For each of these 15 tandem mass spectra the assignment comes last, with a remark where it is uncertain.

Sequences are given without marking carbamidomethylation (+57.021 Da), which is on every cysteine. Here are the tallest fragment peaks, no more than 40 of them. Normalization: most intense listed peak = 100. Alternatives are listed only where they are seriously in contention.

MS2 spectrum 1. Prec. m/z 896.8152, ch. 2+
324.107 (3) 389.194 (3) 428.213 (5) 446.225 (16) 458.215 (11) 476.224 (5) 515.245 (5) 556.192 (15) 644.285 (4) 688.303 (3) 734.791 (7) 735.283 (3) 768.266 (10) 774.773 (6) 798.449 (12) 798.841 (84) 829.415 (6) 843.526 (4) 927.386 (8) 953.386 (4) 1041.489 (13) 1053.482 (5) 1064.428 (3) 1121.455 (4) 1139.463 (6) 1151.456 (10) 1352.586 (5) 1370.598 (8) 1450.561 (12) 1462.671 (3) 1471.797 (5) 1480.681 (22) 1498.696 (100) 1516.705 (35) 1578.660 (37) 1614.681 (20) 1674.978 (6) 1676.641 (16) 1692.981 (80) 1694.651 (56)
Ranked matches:
#1 RS(ph)YS(ph)PDGKES(ph)PSDK (strong)
PTMs: phosphorylation on S2, phosphorylation on S4 and phosphorylation on S10
Monoisotopic mass: 1791.6155 Da
Precursor error: +0.2 ppm
Backbone bonds with an ion: 4 of 13
Identified fragments:
446.225 y4
556.192 b4-98
1041.489 y10-98
768.266 b6-98
927.386 y8
1139.463 y10
829.415 y8-98
774.773 b13-98^2
428.213 y4-18
515.245 y5-98
953.386 b8-98
644.285 y6-98
1121.455 y10-18
324.107 b2
389.194 b3-98

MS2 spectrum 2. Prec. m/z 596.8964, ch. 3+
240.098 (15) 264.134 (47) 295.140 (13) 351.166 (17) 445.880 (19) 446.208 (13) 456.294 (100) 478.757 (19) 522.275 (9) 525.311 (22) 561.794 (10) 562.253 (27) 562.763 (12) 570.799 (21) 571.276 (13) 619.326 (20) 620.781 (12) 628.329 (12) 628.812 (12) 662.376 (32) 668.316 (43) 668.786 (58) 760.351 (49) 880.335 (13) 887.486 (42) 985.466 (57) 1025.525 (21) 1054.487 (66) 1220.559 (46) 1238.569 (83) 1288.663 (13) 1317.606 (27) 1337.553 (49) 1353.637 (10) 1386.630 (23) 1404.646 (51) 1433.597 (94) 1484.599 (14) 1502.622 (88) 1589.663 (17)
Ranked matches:
#1 TSS(ph)PPSS(ph)PQHS(ph)PALR (weak)
#2 TS(ph)SPPSS(ph)PQHS(ph)PALR (very weak)
#3 T(ph)SSPPSS(ph)PQHS(ph)PALR (very weak)
The peaks do not settle the modification site.
Identified fragments (best match):
456.294 y4
1433.597 y12
1502.622 y13-98
1238.569 y11-98
1054.487 y9-98
668.786 y11^2
985.466 y8
760.351 y6
668.316 y12-98^2
887.486 y8-98
662.376 y6-98
525.311 y5-98
1589.663 y14-98

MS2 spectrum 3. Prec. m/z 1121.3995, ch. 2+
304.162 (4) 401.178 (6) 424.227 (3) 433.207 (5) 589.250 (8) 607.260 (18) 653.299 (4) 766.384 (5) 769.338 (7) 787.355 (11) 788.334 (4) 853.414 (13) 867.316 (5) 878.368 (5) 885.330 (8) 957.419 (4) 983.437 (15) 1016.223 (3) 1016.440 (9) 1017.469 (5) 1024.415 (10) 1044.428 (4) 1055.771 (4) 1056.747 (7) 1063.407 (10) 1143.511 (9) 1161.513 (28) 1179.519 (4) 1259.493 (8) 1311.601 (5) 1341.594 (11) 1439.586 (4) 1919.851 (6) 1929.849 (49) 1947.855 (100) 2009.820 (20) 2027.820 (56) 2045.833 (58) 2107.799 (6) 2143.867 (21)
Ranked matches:
#1 ERDHS(ph)PT(ph)PSVFNS(ph)DEER (moderate)
#2 ERDHS(ph)PT(ph)PS(ph)VFNSDEER (very weak)
The peaks do not settle the modification site.
Identified fragments (best match):
1161.513 y10-98
607.260 b5-98
885.330 b7-98
1259.493 y10
401.178 b3
433.207 y3
878.368 y7-98
304.162 y2
1439.586 y12-98

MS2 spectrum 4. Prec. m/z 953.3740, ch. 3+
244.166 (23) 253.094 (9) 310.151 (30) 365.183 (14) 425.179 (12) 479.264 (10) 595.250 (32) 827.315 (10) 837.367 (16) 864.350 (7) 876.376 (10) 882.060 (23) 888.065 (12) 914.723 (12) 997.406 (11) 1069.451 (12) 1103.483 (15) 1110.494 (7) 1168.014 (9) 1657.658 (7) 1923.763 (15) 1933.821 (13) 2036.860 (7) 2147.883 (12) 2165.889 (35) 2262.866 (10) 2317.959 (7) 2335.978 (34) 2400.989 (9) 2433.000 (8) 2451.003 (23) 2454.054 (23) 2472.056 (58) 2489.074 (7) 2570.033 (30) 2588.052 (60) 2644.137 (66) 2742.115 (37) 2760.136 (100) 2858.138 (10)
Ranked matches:
#1 T(ph)AHN(deam)SEADLEESFNEHELEPSS(ph)PK (weak)
Identified fragments:
2588.052 y22-18
2165.889 b19-98
2335.978 y20-18
595.250 y5
2451.003 y21-18
244.166 y2
1103.483 y9
1923.763 b17-98
1933.821 y16-18
1069.451 y18^2
2036.860 b18-98
1657.658 b15-98

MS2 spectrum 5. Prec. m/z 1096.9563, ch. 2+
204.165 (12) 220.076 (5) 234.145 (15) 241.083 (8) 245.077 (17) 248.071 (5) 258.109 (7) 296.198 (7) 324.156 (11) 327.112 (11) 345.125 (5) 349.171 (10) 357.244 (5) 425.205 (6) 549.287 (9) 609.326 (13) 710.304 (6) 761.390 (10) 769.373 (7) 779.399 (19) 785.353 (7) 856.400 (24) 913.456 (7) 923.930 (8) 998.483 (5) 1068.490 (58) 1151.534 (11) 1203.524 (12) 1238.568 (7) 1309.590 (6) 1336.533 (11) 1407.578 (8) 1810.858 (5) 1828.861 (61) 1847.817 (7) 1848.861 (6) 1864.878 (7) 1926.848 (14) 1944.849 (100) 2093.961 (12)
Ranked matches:
#1 CSPPETLAST(ph)PDSGYSIDSK with an M+1 precursor (strong)
#2 CSPPETLAS(ph)TPDSGYSIDSK with an M+1 precursor (very weak)
The peaks do not settle the modification site.
PTMs: phosphorylation on T10
Monoisotopic mass: 2190.9028 Da
Backbone bonds with an ion: 10 of 19
Identified fragments (best match):
1944.849 y18
1068.490 y10
856.400 b8
234.145 y2
1926.848 y18-18
609.326 internal PPETLA
1151.534 y11-98
324.156 internal PPE
1336.533 b12
327.112 b3-18
349.171 y3
549.287 y5
923.930 y18-98^2
1407.578 y13
1847.817 y17
785.353 b7
1238.568 y12-98
769.373 y7
1309.590 y13-98
425.205 internal PPET
220.076 a2
345.125 b3
248.071 b2

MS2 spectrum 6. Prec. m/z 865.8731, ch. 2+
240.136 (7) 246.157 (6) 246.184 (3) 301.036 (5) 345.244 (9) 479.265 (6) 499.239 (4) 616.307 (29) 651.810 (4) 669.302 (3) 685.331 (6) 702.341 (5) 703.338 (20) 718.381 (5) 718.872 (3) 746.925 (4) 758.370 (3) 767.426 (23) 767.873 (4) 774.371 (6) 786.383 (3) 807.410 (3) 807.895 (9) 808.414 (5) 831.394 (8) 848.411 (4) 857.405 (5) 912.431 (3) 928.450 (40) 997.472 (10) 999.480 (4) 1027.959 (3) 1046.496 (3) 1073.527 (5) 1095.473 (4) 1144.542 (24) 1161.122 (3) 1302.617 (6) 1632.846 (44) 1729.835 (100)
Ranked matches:
#1 ATGTGTFS(ph)PGASPGSEAR (very strong)
PTMs: phosphorylation on S8
Monoisotopic mass: 1729.7309 Da
Precursor error: +0.5 ppm
Backbone bonds with an ion: 6 of 17
Identified fragments:
928.450 y10
616.307 y6
1144.542 y12-98
703.338 y7
997.472 y11-98
831.394 y9
1302.617 y14-98
246.157 y2
774.371 y8
685.331 y7-18
702.341 y15-98^2
499.239 y11-98^2
651.810 y14-98^2

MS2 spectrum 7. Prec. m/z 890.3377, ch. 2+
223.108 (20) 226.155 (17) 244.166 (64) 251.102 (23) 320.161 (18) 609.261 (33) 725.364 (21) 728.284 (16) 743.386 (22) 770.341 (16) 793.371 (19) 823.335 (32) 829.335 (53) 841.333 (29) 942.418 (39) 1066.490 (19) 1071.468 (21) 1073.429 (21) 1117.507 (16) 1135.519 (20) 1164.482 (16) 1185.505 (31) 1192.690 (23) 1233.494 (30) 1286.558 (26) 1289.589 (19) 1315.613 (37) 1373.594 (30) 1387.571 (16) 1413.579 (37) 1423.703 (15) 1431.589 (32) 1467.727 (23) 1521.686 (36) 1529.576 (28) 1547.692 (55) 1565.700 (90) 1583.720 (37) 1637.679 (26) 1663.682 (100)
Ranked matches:
#1 YSPTS(ph)PKYS(ph)PTS(ph)PK (weak)
#2 YSPTS(ph)PKY(ph)SPTS(ph)PK (very weak)
The peaks do not settle the modification site.
Identified fragments (best match):
244.166 y2
609.261 y5
1431.589 y12-98
823.335 b7-18
1233.494 y10-98
841.333 b7
1529.576 y12
251.102 b2
743.386 b7-98
1073.429 b9-98
223.108 a2
1066.490 y9-98
320.161 a3
226.155 y2-18
1164.482 y9

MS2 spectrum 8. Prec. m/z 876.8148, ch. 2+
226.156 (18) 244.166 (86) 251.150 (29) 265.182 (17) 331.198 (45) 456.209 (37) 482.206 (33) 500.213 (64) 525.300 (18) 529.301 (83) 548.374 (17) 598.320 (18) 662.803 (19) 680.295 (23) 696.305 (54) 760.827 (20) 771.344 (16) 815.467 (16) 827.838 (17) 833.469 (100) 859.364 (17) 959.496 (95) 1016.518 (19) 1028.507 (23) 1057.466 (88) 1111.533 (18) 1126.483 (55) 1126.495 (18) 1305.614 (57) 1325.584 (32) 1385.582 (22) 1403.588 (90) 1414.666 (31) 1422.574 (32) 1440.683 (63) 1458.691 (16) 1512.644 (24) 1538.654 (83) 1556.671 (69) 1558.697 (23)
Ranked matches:
#1 YS(ph)PTS(ph)PTYS(ph)PTSPK (moderate)
#2 Y(ph)SPTS(ph)PTYS(ph)PTSPK (very weak)
The peaks do not settle the modification site.
Identified fragments (best match):
959.496 y9-98
1057.466 y9
244.166 y2
529.301 y5
1126.483 y10-98
696.305 y6
331.198 y3
1422.574 y12
662.803 y12-98^2
598.320 y6-98
226.156 y2-18
859.364 y7
827.838 p-98^2

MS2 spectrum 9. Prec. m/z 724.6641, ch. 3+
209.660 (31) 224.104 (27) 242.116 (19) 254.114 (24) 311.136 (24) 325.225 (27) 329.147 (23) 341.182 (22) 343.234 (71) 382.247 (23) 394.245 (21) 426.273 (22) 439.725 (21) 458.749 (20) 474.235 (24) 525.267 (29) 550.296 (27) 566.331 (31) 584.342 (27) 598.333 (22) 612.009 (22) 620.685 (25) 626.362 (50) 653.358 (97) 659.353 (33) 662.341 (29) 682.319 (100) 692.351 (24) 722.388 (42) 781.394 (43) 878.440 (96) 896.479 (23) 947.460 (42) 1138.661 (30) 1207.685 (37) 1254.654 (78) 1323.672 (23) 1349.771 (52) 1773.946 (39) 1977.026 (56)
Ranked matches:
#1 SPSGPVKS(ph)PPLS(ph)PVGTT(ph)PVK (moderate)
#2 S(ph)PSGPVKSPPLS(ph)PVGTT(ph)PVK (very weak)
The peaks do not settle the modification site.
Identified fragments (best match):
682.319 y6
653.358 b7
878.440 y8
1254.654 y12-98
343.234 y3
781.394 y7
947.460 y9-98
722.388 b8-98
566.331 internal PSGPVK
525.267 b6
325.225 y3-18
584.342 y6-98
224.104 internal PSG-18
311.136 b4-18
254.114 b3-18
474.235 y9-98^2
329.147 b4
382.247 internal GPVK
341.182 internal SGPV
426.273 y4-98
439.725 y8^2
458.749 b10-98^2
242.116 internal PSG

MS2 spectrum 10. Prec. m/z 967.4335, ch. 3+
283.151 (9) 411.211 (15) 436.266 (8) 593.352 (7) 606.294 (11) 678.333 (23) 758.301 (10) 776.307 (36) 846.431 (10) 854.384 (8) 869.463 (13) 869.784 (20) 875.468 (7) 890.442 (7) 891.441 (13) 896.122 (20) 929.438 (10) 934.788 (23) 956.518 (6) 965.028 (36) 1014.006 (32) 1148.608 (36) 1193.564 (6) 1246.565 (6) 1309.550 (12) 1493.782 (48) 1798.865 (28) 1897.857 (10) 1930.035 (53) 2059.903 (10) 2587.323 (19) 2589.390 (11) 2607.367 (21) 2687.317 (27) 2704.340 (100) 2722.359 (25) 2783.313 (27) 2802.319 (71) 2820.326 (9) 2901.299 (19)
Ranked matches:
#1 RGS(ph)QPST(ph)PRLS(ph)PTFPESIEHPLAR (strong)
PTMs: phosphorylation on S3, phosphorylation on T7 and phosphorylation on S11
Monoisotopic mass: 2899.2820 Da
Precursor error: -1.2 ppm
Backbone bonds with an ion: 4 of 23
Identified fragments:
1493.782 y13
1148.608 y10
776.307 b7-98
965.028 y17-98^2
1014.006 y17^2
934.788 p-98^3
411.211 b4-98
1309.550 b11-98
283.151 b3-98
593.352 y5

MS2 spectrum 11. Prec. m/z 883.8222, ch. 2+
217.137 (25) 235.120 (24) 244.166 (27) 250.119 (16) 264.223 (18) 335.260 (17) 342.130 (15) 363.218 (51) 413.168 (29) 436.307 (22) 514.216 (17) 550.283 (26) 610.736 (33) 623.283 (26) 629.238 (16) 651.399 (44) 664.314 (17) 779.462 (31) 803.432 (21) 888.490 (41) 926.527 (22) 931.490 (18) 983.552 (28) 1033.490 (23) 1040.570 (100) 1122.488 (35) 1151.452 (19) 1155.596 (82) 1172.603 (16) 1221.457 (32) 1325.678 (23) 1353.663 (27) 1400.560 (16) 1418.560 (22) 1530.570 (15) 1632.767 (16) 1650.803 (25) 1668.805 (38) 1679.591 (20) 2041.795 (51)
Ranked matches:
#1 YSPTS(ph)PTYS(ph)PTT(ph)PK (weak)
#2 YSPTS(ph)PTY(ph)SPTT(ph)PK (very weak)
#3 YSPTS(ph)PT(ph)YSPTT(ph)PK (very weak)
#4 YSPTS(ph)PTYS(ph)PT(ph)TPK (very weak)
The peaks do not settle the modification site.
Identified fragments (best match):
610.736 y10-98^2
244.166 y2
623.283 y5
1418.560 y12-98
1151.452 y9

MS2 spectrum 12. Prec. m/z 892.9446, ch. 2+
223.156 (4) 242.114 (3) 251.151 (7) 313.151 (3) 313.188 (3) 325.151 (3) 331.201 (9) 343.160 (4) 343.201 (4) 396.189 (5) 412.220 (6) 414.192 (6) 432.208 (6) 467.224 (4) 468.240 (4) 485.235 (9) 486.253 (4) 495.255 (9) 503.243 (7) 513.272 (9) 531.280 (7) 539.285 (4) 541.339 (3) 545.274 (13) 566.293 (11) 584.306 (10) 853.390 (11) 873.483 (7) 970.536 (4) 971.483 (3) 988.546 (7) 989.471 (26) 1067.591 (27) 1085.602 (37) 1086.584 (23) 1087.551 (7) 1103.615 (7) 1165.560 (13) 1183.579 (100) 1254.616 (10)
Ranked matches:
#1 VATSTAAPPPPSS(ph)PLPSK (moderate)
#2 VATSTAAPPPPS(ph)SPLPSK (very weak)
The peaks do not settle the modification site.
Identified fragments (best match):
1183.579 y11
1085.602 y11-98
989.471 y9
1165.560 y11-18
584.306 b7-18
1254.616 y12
513.272 b6-18
331.201 y3
531.280 b6
988.546 y10-98
541.339 y5
313.188 y3-18

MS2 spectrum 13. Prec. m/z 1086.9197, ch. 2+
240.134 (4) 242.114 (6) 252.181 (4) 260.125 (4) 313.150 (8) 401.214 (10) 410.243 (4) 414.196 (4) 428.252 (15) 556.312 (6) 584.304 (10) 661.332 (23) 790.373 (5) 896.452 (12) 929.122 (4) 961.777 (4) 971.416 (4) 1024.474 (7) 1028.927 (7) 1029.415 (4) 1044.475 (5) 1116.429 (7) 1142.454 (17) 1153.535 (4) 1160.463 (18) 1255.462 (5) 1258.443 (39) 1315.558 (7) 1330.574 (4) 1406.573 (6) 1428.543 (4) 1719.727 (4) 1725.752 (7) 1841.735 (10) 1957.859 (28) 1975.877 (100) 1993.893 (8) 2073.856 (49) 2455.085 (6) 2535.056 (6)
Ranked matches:
#1 KQNAQS(ph)S(ph)DESFEPYPER with an M+1 precursor (strong)
PTMs: phosphorylation on S6 and phosphorylation on S7
Monoisotopic mass: 2170.8246 Da
Backbone bonds with an ion: 4 of 16
Identified fragments:
661.332 y5
401.214 y3
1024.474 y8
790.373 y6
240.134 b2-17

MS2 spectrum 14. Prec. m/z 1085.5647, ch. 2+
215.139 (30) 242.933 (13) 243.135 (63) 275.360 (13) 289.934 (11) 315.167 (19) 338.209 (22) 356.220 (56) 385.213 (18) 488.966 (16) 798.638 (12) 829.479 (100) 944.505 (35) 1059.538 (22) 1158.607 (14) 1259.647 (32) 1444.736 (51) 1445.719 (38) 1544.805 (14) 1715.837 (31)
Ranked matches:
#1 EILVGDVGQTVDDPYATFVK(+4) (strong)
PTMs: a SILAC label on K20
Monoisotopic mass: 2169.1143 Da
Precursor error: +0.2 ppm
Backbone bonds with an ion: 9 of 19
Identified fragments:
829.479 y7
243.135 b2
356.220 b3
1444.736 y13
944.505 y8
1259.647 y11
1715.837 y16
215.139 a2
338.209 b3-18
1059.538 y9
385.213 internal LVGD
1158.607 y10

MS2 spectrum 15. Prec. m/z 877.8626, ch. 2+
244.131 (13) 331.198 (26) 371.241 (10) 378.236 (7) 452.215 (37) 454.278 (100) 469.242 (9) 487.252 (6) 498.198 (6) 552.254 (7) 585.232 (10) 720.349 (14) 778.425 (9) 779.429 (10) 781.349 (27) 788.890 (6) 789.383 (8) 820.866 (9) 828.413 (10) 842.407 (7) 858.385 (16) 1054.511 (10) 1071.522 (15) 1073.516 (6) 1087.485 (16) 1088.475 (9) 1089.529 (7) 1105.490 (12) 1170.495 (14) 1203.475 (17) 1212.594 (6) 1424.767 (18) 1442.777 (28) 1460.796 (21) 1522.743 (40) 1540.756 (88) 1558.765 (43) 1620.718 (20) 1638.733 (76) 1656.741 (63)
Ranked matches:
#1 RTLT(ph)PASS(ph)PVSS(ph)PSK (moderate)
#2 RTLT(ph)PAS(ph)SPVSS(ph)PSK (very weak)
The peaks do not settle the modification site.
Identified fragments (best match):
454.278 b4-98
781.349 y7
331.198 y3
1203.475 y11
720.349 b6
1170.495 b10
1105.490 y11-98
371.241 b3
585.232 y5
552.254 b4
498.198 y4
487.252 y5-98

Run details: The sample was obtained from Homo sapiens. The study asks why CD22BBz CAR T-cells respond poorly to antigen-low leukemia, using SILAC phosphoproteomics. CD22BBz CAR Jurkat cells were co-incubated for 15 minutes with NALM6 cells expressing wild-type or low CD22. Heavy and light CAR-Jurkat cells were mixed per replicate, with label-flip in two of four replicates. The sample was digested using trypsin. The peptides were measured on Q Exactive HF-X. Multiply charged fragments may be listed at their singly charged m/z, since the data were charge-deconvoluted.